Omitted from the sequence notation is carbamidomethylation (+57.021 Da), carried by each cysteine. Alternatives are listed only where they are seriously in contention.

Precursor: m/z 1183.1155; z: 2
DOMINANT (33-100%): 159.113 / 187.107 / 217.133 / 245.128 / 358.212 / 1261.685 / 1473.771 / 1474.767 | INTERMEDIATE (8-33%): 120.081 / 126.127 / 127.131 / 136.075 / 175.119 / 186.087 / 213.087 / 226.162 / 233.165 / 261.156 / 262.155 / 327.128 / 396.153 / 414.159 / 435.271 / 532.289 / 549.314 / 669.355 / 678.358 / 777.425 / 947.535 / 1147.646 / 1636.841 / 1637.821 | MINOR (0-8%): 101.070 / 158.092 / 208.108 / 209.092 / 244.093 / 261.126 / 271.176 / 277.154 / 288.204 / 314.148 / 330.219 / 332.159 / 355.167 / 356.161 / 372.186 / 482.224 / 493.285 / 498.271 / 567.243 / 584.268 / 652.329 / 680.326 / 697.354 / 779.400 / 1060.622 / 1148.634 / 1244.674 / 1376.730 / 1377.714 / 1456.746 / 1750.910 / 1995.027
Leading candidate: SVGQPFLYPDNSLGLVENFLR
Conf.: 0.99
Alternative assignments: none
Modified residues: none
Calculated monoisotopic mass: 2364.2114 Da
Error: +2.1 ppm
Explained intensity: 55%
Protein: Citrate synthase (KCV87_17895, A0AA45L1K0)
Protein positions: 188-208
Order taken from the database: S1-V2, G3-Q4, P5-L7, G14-L15
Annotation: 101.070 immonium Q; 120.081 immonium F; 136.075 immonium Y; 158.092 y1-17; 159.113 a2; 175.119 y1; 187.107 b2; 271.176 y2-17; 288.204 y2; 327.128 int PDN; 358.212 int PFL; 372.186 b4; 414.159 int PDNS; 435.271 y3; 532.289 y4-17; 549.314 y4; 584.268 int PDNSLG; 678.358 y5; 777.425 y6; 947.535 y8; 1060.622 y9; 1147.646 y10; 1244.674 y11-17; 1261.685 y11; 1376.730 y12; 1456.746 y13-17; 1473.771 y13; 1474.767 y13 M+1; 1636.841 y14

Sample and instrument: The sample was prepared from Actinosynnema pretiosum. The study asks which proteins of the ansamitocin P-3 (AP-3) producer Actinosynnema pretiosum bind its own product. Cell lysates were photo-crosslinked with an AP-3-derived diazirine-alkyne probe (QG-YNE) or a control probe lacking AP-3 (dead-YNE), enriched on streptavidin, and compared by TMT 2-plex in three assays with different UV exposure times. Sample conditions: strain: ATCC 31280; material: mycelium cell lysate; genotype: wild type; extract: photoaffinity probe pull-down, streptavidin enrichment; tmt mix: dead-YNE control probe (126) and QG-YNE AP-3 probe (127). Proteins were subjected to digestion with trypsin. Recorded with HCD fragmentation (instrument: Orbitrap Fusion Lumos).